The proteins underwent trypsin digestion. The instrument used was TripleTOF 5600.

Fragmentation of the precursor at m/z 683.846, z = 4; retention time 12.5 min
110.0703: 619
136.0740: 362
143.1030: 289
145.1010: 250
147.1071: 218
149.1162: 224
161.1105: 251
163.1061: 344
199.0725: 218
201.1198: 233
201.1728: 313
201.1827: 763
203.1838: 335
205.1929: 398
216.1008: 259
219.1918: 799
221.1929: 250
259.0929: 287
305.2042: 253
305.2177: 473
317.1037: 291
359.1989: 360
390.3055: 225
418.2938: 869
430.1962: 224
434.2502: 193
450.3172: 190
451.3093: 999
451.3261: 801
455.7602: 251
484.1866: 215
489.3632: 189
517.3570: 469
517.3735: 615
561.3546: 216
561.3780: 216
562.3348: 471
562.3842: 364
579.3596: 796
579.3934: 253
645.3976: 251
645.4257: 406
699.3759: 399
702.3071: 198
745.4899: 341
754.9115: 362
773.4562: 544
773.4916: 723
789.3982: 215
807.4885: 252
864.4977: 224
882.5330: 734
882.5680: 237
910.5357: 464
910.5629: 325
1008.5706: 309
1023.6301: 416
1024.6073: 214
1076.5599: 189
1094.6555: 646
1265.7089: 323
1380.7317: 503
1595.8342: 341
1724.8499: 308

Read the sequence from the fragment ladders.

Charge 4+ and m/z 683.846 put the neutral mass of the precursor at 2731.355 Da.

y series, C-terminal end first, starting from the mass of water plus a proton (19.018):
y1 451.3261: +432.3083 = K(+304.21)
y2 579.3934: +128.0673 = Q
y4 807.4885: +228.0951 = tentatively D + L/I, or E + V, or M + P, or N + N, order unknown
y5 864.4977: +57.0092 = G
y7 1008.5706: +144.0729 = tentatively G + S, order unknown
The gap from the last y ion to the whole peptide (MH+) is 1723.79, which corresponds to a stretch of undetermined residues

Series: b; read from: N-terminus; start: a proton (1.007):
b1 418.2938: +417.2865 = L/I with the terminal +304.21
b2 517.3570: +99.0632 = V
b3 645.4257: +128.0687 = Q
b4 773.4916: +128.0659 = Q
b5 910.5357: +137.0441 = H
b6 1023.6301: +113.0944 = L/I
b7 1094.6555: +71.0254 = A
b 1265.7089: +171.0534 = tentatively G + N, order unknown
b 1380.7317: +115.0228 = D
b 1595.8342: +215.1025 = tentatively N + T, or Q + S, order unknown

The complement of y 1008.5706 lies 128.96 from b 1595.8342: E

Result: (+304.21)-LVQQHLA<gap 171.0534>D<gap 215.1025>E<gap 144.0729>G<gap 228.0951>QK(+304.21), incomplete where a mass is shown. Leu and Ile weigh the same, so both are written L.

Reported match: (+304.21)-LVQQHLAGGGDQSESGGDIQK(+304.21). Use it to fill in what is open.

171.0534: GGG, 171.064 by calculation
215.1025: QS, 215.091 by calculation
144.0729: SG, 144.053 by calculation
228.0951: DI, 228.111 by calculation
Peptide mass: 2731.435 Da (calculated).

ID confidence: confident, 99%
Peak assignments: 110.07 -> Imm-H, 317.10 -> int(SGGD), 390.31 -> a1, 418.29 -> b1, 451.33 -> y1, 455.76 -> b5++, 489.36 -> a2, 517.36 -> b2, 561.35 -> y2-H2O, 562.33 -> y2-NH3, 579.39 -> y2, 645.43 -> b3, 745.49 -> a4, 754.91 -> b12++, 773.49 -> b4, 789.40 -> b13-H2O++, 807.49 -> y4, 864.50 -> y5, 882.53 -> a5, 910.54 -> b5, 1008.57 -> y7, 1023.63 -> b6, 1094.66 -> b7, 1265.71 -> b10, 1380.73 -> b11, 1595.83 -> b13, 1724.85 -> b14